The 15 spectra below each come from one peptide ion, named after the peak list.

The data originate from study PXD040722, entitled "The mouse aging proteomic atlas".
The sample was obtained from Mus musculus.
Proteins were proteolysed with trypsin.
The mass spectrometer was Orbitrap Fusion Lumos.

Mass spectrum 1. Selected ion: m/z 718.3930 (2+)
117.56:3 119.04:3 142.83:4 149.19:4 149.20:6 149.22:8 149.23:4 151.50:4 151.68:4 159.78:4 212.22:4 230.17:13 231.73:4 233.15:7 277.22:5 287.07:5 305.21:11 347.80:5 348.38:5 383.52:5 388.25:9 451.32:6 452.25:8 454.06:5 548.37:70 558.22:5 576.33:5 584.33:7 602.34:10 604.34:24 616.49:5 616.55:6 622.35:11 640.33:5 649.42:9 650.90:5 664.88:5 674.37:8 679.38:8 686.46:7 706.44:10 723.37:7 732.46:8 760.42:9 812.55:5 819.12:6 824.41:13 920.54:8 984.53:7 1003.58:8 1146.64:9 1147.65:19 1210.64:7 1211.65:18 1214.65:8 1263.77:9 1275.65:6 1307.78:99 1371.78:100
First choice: [+304.2071]-M[+15.9949]STM[+15.9949]TPK[+304.2071]
Conf.: 99%
Mods: a TMTpro tag on the N-terminus, oxidation on M1, oxidation on M4 and a TMTpro tag on K7
Matched intensity: 23%
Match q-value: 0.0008
Organism: Mus musculus
Fragment assignments:
305.21,intact tag
451.32,y1
452.25,b1
548.37,y2
576.33,b3-CH4SO
640.33,b3
649.42,y3
723.37,b4-CH4SO
732.46,y4-CH4SO
824.41,b5-CH4SO
920.54,y6-CH4SO
984.53,y6

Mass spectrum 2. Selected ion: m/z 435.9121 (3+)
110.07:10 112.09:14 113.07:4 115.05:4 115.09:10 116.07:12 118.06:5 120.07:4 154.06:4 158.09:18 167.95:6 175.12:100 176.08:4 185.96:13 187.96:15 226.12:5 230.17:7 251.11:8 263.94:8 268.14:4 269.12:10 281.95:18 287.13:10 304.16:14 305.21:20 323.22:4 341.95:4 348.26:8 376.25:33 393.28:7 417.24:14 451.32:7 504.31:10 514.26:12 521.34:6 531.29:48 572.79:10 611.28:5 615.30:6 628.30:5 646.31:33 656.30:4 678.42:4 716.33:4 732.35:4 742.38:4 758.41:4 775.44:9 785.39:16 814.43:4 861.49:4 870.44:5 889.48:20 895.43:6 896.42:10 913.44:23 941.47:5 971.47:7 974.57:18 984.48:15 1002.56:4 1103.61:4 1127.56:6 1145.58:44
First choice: [+304.2071]-AQRDNLER
Conf.: 99%
Mods: a TMTpro tag on the N-terminus
Matched intensity: 57%
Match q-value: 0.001
Organism: Mus musculus
Fragment assignments:
112.09,imm(R-NH3)
158.09,y1-NH3
175.12,y1
287.13,y2-NH3
304.16,y2
305.21,intact tag
348.26,a1
376.25,b1
417.24,y3
504.31,b2
514.26,y4-NH3
531.29,y4
628.30,y5-H2O
646.31,y5
758.41,b4-NH3
775.44,b4
785.39,y6-NH3
861.49,a5
889.48,b5
913.44,y7-NH3
974.57,a6
1002.56,b6

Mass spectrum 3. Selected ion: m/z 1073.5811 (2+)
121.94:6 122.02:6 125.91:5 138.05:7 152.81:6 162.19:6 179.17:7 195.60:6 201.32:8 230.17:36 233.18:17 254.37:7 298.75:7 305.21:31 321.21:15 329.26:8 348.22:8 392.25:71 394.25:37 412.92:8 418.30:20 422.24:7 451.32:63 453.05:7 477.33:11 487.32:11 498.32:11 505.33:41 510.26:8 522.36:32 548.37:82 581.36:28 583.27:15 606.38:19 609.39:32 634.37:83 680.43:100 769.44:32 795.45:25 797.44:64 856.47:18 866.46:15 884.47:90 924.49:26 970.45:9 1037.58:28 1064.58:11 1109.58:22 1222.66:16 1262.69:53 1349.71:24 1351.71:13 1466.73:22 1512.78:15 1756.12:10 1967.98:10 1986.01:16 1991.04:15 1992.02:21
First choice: [+304.2071]-SIEYSPQLEDASAK[+304.2071]
Conf.: 99%
Mods: a TMTpro tag on the N-terminus and a TMTpro tag on K14
Matched intensity: 69%
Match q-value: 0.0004
Organism: Mus musculus
Fragment assignments:
305.21,intact tag
392.25,b1
451.32,y1
477.33,a2
487.32,b2-H2O
505.33,b2
522.36,y2
583.27,internal PQLED
606.38,a3
609.39,y3
634.37,b3
680.43,y4
769.44,a4
795.45,y5
797.44,b4
856.47,a5
866.46,b5-H2O
884.47,b5
924.49,y6
1037.58,y7
1064.58,p-H2O++
1109.58,b7
1222.66,b8
1262.69,y9
1349.71,y10
1351.71,b9
1466.73,b10
1512.78,y11

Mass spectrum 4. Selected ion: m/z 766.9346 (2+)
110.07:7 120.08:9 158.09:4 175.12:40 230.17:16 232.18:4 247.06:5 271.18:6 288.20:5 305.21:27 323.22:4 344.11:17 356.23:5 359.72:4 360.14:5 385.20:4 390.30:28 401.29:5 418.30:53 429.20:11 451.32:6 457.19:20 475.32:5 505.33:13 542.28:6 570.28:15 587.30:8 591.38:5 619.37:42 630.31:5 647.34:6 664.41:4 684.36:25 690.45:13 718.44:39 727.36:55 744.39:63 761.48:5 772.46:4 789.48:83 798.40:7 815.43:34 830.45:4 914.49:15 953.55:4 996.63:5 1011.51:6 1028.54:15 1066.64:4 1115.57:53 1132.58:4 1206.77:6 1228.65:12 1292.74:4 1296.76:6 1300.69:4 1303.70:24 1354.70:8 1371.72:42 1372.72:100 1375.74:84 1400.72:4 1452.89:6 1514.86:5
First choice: [+304.2071]-LSNVAPPC[+45.9877]ILR
Conf.: 90%
Organism: Mus musculus
Fragment assignments:
158.09,y1-NH3
175.12,y1
247.06,internal PC[+45.9877]
271.18,y2-NH3
288.20,y2
305.21,intact tag
344.11,internal PPC[+45.9877]
360.14,internal PC[+45.9877]I
390.30,a1
401.29,y3
418.30,b1
457.19,internal PPC[+45.9877]I
505.33,b2
570.28,internal PPC[+45.9877]IL
591.38,a3
619.37,b3
630.31,y5-NH3
647.34,y5
690.45,a4
718.44,b4
727.36,y6-NH3
744.39,y6
761.48,a5
772.46,b5-NH3
789.48,b5
798.40,y7-NH3
815.43,y7
914.49,y8
1011.51,y9-NH3
1028.54,y9
1115.57,y10
1132.58,b8

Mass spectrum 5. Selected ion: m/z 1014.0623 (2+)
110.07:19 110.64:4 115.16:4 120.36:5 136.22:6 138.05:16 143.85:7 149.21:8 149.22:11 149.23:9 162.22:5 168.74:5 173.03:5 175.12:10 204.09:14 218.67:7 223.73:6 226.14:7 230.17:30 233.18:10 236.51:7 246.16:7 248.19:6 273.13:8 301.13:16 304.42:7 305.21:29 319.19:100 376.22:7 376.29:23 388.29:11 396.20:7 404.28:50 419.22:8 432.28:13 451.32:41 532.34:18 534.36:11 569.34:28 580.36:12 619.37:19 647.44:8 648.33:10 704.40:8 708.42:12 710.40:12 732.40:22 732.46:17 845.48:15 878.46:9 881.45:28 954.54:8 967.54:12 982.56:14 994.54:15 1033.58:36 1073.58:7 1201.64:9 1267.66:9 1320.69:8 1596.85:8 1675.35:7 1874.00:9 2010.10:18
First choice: [+304.2071]-VQSLC[+45.9877]IPLDQEK[+304.2071]
Conf.: 90%
Organism: Mus musculus
Fragment assignments:
305.21,intact tag
376.29,a1
404.28,b1
451.32,y1
532.34,b2
580.36,y2
619.37,b3
648.33,y8++
708.42,y3
732.46,b4
881.45,b5
994.54,b6
1033.58,y6
1073.58,b7-H2O

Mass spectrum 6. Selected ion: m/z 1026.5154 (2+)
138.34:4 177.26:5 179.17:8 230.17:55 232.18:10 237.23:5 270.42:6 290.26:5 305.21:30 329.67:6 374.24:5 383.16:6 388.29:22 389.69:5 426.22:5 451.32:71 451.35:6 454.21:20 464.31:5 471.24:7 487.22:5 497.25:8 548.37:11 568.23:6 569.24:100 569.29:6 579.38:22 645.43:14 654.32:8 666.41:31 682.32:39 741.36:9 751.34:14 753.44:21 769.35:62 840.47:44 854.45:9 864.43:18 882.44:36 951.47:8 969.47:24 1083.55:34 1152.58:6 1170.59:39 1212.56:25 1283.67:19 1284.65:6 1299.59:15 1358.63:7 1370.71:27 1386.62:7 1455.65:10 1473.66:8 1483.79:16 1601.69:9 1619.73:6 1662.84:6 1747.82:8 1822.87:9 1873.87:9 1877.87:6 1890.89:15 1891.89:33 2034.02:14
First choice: [+304.2071]-C[+45.9877]DLSLSGGESSSQK[+304.2071]
Conf.: 90%
Organism: Mus musculus
Fragment assignments:
305.21,intact tag
426.22,a1
451.32,y1
454.21,b1
569.24,b2
579.38,y2
654.32,a3
666.41,y3
682.32,b3
741.36,a4
751.34,b4-H2O
753.44,y4
769.35,b4
840.47,y5
864.43,b5-H2O
882.44,b5
969.47,b6
1083.55,y8
1152.58,y9-H2O
1170.59,y9
1212.56,b9
1283.67,y10
1299.59,b10
1358.63,a11
1370.71,y11
1386.62,b11
1455.65,b12-H2O
1473.66,b12
1483.79,y12

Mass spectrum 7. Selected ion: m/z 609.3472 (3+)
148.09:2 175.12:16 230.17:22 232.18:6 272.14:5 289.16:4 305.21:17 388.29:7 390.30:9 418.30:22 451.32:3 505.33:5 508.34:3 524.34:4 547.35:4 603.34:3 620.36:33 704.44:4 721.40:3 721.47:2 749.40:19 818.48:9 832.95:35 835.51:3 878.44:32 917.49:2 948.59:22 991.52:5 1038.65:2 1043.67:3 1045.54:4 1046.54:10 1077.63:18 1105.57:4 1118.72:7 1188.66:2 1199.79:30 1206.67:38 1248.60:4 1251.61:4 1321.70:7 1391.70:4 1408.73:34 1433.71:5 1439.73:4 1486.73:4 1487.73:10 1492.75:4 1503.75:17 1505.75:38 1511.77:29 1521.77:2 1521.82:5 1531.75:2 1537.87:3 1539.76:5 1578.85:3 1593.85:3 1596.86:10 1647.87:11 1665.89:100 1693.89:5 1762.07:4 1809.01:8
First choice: [+304.2071]-ISDEEINK[+304.2071]NR
Conf.: 99%
Mods: a TMTpro tag on the N-terminus and a TMTpro tag on K8
Matched intensity: 44%
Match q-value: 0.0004
Organism: Mus musculus
Fragment assignments:
175.12,y1
272.14,y2-NH3
289.16,y2
305.21,intact tag
390.30,a1
418.30,b1
505.33,b2
547.35,internal NK[+304.2071]
603.34,p-H2O+++
620.36,b3
704.44,y3-NH3
721.40,a4
721.47,y3
749.40,b4
818.48,y4-NH3
835.51,y4
878.44,b5
948.59,y5
991.52,b6
1077.63,y6
1105.57,b7
1188.66,y7-H2O
1206.67,y7
1321.70,y8
1391.70,y9-NH3
1408.73,y9
1537.87,b8

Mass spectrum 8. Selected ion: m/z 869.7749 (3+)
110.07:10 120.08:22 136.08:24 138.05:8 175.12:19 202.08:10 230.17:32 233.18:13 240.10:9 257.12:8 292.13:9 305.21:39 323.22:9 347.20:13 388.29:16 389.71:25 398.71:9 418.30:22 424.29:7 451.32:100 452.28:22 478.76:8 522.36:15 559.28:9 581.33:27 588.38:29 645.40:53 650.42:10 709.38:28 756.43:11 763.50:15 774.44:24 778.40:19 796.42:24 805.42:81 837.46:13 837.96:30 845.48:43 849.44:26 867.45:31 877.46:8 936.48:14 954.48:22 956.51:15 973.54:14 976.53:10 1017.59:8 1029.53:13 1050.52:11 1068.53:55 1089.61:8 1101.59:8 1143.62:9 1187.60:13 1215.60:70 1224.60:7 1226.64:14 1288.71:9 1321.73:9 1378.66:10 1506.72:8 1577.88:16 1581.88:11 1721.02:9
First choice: [+304.2071]-FEQSASNFYQQQAEGHK[+304.2071]
Conf.: 99%
Mods: a TMTpro tag on the N-terminus and a TMTpro tag on K17
Matched intensity: 63%
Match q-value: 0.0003
Organism: Mus musculus
Fragment assignments:
110.07,imm(H)
120.08,imm(F)
136.08,imm(Y)
202.08,internal SN
257.12,internal QQ
292.13,internal YQ
305.21,intact tag
424.29,a1
451.32,y1
452.28,b1
478.76,y6-NH3++
581.33,b2
588.38,y2
645.40,y3
709.38,b3
756.43,y4-H2O
774.44,y4
778.40,b4-H2O
796.42,b4
845.48,y5
849.44,b5-H2O
867.45,b5
936.48,b6-H2O
954.48,b6
956.51,y6-NH3
973.54,y6
1050.52,b7-H2O
1068.53,b7
1101.59,y7
1187.60,a8
1215.60,b8
1378.66,b9
1506.72,b10

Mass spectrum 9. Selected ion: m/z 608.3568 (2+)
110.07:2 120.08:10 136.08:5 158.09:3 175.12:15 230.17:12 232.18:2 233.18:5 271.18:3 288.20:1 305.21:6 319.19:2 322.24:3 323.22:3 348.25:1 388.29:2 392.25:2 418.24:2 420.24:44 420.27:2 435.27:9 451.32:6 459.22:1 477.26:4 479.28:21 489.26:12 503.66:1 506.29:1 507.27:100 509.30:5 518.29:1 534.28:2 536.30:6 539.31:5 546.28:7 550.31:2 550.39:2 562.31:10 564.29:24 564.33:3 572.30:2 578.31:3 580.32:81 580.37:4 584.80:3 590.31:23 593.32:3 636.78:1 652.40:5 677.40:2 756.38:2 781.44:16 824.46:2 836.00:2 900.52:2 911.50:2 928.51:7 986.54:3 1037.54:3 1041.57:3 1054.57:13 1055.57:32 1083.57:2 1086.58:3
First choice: [+304.2071]-SFLEFIR
Conf.: 90%
Mods: a TMTpro tag on the N-terminus
Matched intensity: 16%
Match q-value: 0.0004
Fragment assignments:
120.08,imm(F)
158.09,y1-NH3
175.12,y1
271.18,y2-NH3
288.20,y2
305.21,intact tag
392.25,b1
418.24,y3-NH3
435.27,y3
539.31,b2
652.40,b3
677.40,y5
781.44,b4
824.46,y6
928.51,b5

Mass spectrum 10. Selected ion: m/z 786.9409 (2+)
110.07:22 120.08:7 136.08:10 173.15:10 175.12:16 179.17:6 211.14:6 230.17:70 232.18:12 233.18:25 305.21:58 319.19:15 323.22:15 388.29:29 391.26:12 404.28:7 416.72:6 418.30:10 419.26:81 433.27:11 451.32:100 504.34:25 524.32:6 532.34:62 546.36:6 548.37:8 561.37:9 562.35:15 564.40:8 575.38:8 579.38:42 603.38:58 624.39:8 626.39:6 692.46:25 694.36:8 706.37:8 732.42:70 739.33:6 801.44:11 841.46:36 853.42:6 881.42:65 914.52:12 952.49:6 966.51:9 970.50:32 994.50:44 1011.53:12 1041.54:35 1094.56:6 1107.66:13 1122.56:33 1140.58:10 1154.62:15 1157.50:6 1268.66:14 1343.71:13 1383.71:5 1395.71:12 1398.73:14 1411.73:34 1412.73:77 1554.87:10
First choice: [+304.2071]-NLAEC[+45.9877]LQK[+304.2071]
Conf.: 90%
Organism: Mus musculus
Fragment assignments:
305.21,intact tag
391.26,a1
419.26,b1
451.32,y1
504.34,a2
532.34,b2
561.37,y2-H2O
562.35,y2-NH3
575.38,a3
579.38,y2
603.38,b3
692.46,y3
732.42,b4
841.46,y4
853.42,a5
881.42,b5
952.49,y5-H2O
966.51,a6
970.50,y5
994.50,b6
1041.54,y6
1094.56,a7
1122.56,b7
1154.62,y7

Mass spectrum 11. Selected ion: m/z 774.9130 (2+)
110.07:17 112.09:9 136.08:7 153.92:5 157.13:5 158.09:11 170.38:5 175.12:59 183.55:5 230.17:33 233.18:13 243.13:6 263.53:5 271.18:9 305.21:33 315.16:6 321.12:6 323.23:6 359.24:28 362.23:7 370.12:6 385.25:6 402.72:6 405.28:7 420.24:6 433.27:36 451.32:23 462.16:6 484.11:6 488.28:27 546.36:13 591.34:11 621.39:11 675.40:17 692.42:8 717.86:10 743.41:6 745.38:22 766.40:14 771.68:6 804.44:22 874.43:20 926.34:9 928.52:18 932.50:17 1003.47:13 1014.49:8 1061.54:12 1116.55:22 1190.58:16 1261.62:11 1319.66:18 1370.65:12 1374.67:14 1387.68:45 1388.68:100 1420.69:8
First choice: [+304.2071]-QLEEQEEALR
Conf.: 99%
Mods: a TMTpro tag on the N-terminus
Matched intensity: 48%
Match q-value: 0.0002
Organism: Mus musculus
Fragment assignments:
112.09,imm(R-NH3)
158.09,y1-NH3
175.12,y1
243.13,internal LE
271.18,y2-NH3
305.21,intact tag
359.24,y3
405.28,a1
433.27,b1
488.28,y4
546.36,b2
675.40,b3
745.38,y6
766.40,p-NH3++
804.44,b4
874.43,y7
932.50,b5
1003.47,y8
1061.54,b6
1116.55,y9
1190.58,b7
1261.62,b8

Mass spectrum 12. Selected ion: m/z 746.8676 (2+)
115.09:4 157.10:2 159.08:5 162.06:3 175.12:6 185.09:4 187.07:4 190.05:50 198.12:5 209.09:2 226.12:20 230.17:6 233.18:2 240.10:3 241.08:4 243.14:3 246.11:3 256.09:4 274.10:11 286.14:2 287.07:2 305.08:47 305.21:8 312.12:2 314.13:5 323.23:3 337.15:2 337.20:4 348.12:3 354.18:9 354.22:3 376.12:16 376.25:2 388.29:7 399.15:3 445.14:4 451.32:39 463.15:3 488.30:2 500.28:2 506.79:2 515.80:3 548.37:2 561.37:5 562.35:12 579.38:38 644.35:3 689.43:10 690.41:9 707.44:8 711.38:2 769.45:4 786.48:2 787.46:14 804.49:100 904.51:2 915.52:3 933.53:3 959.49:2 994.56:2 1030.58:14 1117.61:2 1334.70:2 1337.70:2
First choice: [+42.0106]-M[+15.9949]DASPEPQQK[+304.2071]
Conf.: 99%
Mods: acetylation on the N-terminus, oxidation on M1 and a TMTpro tag on K10
Matched intensity: 86%
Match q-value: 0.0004
Organism: Mus musculus
Fragment assignments:
157.10,internal SP-CO
159.08,internal AS
162.06,a1
185.09,internal SP
187.07,internal DA
190.05,b1
198.12,internal PQ-CO
226.12,internal PQ
241.08,b2-CH4SO
256.09,internal DAS-H2O
274.10,internal DAS
287.07,b2-H2O
305.08,b2
305.21,intact tag
312.12,b3-CH4SO
314.13,internal SPE
348.12,a3
354.18,internal PQQ
376.12,b3
399.15,b4-CH4SO
445.14,b4-H2O
451.32,y1
463.15,b4
506.79,y6-H2O++
515.80,y6++
561.37,y2-H2O
562.35,y2-NH3
579.38,y2
689.43,y3-H2O
690.41,y3-NH3
707.44,y3
786.48,y4-H2O
787.46,y4-NH3
804.49,y4
915.52,y5-H2O
933.53,y5
1030.58,y6
1117.61,y7

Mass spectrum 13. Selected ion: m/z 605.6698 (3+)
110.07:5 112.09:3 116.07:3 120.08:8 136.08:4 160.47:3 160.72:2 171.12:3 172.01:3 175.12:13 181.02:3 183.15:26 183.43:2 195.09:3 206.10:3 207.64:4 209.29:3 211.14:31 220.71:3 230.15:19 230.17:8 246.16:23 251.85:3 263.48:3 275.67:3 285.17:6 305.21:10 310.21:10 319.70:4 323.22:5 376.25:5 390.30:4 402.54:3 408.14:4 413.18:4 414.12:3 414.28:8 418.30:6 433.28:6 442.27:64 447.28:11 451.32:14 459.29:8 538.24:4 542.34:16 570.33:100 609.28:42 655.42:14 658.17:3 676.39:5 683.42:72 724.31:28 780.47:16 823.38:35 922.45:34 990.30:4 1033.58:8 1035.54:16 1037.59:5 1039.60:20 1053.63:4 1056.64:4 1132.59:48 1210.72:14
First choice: [+304.2071]-HQLPLVVDAIC[+45.9877]TR
Conf.: 90%
Organism: Mus musculus
Fragment assignments:
110.07,imm(H)
112.09,imm(R-NH3)
175.12,y1
183.15,internal LP-CO
211.14,internal LP
305.21,intact tag
310.21,internal PLV
408.14,y3-NH3
414.28,a1
442.27,b1
447.28,b5++
538.24,y4
542.34,a2
570.33,b2
609.28,y5
655.42,a3
683.42,b3
724.31,y6
780.47,b4
823.38,y7
922.45,y8
1035.54,y9
1132.59,y10

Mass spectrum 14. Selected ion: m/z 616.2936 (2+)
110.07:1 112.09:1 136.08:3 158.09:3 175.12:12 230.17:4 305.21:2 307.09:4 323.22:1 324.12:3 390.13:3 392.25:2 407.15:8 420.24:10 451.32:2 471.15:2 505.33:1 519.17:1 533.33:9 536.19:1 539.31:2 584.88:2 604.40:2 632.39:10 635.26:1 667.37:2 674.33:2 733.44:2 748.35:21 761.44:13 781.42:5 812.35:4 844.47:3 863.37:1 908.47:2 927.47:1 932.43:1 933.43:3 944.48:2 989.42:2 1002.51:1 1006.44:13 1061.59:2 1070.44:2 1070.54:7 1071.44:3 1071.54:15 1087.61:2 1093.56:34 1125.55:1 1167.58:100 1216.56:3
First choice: [+304.2071]-DLVEM[+15.9949]C[+45.9877]R
Conf.: 90%
Organism: Mus musculus
Fragment assignments:
112.09,imm(R-NH3)
158.09,y1-NH3
175.12,y1
305.21,intact tag
307.09,y2-NH3
324.12,y2
392.25,a1
407.15,y3-CH4SO
420.24,b1
471.15,y3
505.33,a2
533.33,b2
536.19,y4-CH4SO
604.40,a3
632.39,b3
635.26,y5-CH4SO
733.44,a4
748.35,y6-CH4SO
761.44,b4
812.35,y6
844.47,b5-CH4SO
908.47,b5

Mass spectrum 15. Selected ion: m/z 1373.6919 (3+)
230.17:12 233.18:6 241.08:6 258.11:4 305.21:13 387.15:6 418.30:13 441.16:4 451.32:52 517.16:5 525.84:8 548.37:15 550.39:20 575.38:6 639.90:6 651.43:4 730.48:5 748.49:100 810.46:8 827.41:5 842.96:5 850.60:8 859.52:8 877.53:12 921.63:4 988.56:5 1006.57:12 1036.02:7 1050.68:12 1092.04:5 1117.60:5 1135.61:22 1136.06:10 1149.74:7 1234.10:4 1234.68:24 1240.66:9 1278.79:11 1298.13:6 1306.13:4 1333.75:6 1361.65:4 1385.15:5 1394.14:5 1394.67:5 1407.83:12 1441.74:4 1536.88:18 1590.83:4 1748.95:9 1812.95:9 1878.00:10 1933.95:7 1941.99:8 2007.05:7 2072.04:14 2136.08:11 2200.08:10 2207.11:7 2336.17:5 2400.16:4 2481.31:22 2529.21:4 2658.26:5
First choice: [+304.2071]-IK[+304.2071]AEVEEEM[+15.9949]EEEEAEEEQVVEEEPTVK[+304.2071]
Conf.: 99%
Mods: a TMTpro tag on the N-terminus, a TMTpro tag on K2, oxidation on M9 and a TMTpro tag on K27
Matched intensity: 76%
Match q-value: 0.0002
Organism: Mus musculus
Fragment assignments:
258.11,internal EQ
305.21,intact tag
387.15,internal EEQ
418.30,b1
451.32,y1
525.84,b4++
550.39,y2
575.38,b5++
639.90,b6++
651.43,y3
730.48,y4-H2O
748.49,y4
850.60,b2
859.52,y5-H2O
877.53,y5
921.63,b3
988.56,y6-H2O
1006.57,y6
1036.02,b12++
1050.68,b4
1092.04,b13-NH3++
1117.60,y7-H2O
1135.61,y7
1136.06,b14++
1149.74,b5
1234.68,y8
1278.79,b6
1333.75,y9
1385.15,b18-NH3++
1407.83,b7
1536.88,b8
1748.95,b10-CH4SO
1812.95,b10
1878.00,b11-CH4SO
1941.99,b11
2136.08,b13-CH4SO
2200.08,b13
2207.11,b14-CH4SO
2336.17,b15-CH4SO
2400.16,b15
2529.21,b16
2658.26,b17